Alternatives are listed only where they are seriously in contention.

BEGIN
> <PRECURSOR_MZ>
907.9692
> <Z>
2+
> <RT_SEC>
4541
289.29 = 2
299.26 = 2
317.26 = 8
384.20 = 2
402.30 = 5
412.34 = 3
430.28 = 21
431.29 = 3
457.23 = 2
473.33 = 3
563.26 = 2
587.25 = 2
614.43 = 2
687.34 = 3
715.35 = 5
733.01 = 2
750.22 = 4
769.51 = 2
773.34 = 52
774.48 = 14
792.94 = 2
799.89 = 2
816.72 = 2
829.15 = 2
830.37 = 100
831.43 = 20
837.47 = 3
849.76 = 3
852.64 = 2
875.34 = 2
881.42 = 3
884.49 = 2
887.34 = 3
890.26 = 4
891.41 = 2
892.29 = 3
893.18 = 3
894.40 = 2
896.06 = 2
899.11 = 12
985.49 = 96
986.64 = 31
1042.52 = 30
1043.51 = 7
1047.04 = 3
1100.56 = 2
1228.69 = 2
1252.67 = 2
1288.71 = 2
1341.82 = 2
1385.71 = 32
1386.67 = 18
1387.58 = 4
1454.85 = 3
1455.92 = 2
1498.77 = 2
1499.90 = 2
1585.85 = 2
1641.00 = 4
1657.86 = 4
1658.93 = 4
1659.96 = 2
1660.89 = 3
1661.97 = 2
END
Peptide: (tmt)-SLPGMDPDWLIGER, 99%
Chemical formula: C78[13C]4H128N19[15N]O24S | Error: +0.2 ppm | Explained intensity: 85% | Cleavages seen: 10 of 13 | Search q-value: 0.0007 | Residues the ladder does not order: G4-M5, P7-D8, G12-E13
Marked peaks:
* 289.29 = a1
* 317.26 = b1
* 402.30 = a2
* 412.34 = b2-H2O
* 430.28 = b2
* 431.29 = b2 iso1
* 457.23 = y4-NH3
* 587.25 = y5
* 687.34 = a5
* 715.35 = b5
* 773.34 = y6
* 774.48 = y6 iso1
* 830.37 = b6
* 831.43 = b6 iso1
* 899.11 = precursor-H2O²⁺
* 985.49 = y8
* 986.64 = y8 iso1
* 1042.52 = b8
* 1043.51 = b8 iso1
* 1100.56 = y9
* 1228.69 = b9
* 1288.71 = y11
* 1341.82 = b10
* 1385.71 = y12
* 1386.67 = y12 iso1
* 1454.85 = b11
* 1455.92 = b11 iso1
* 1498.77 = y13
* 1499.90 = y13 iso1
* 1641.00 = b13

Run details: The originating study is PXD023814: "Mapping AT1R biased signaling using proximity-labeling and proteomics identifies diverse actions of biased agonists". Origin (species): Homo sapiens. Sample details: material: cells (streptavidin-enriched proximity-labeled proteins); genotype: doxycycline-inducible AT1R-APEX overexpression; extract: biotin-streptavidin enrichment; method: TMT multiplexed labeling, Orbitrap. The proteins were cleaved with trypsin. Fragment ions were generated by CID. MS2 resolution: low (0.5 m/z tolerance).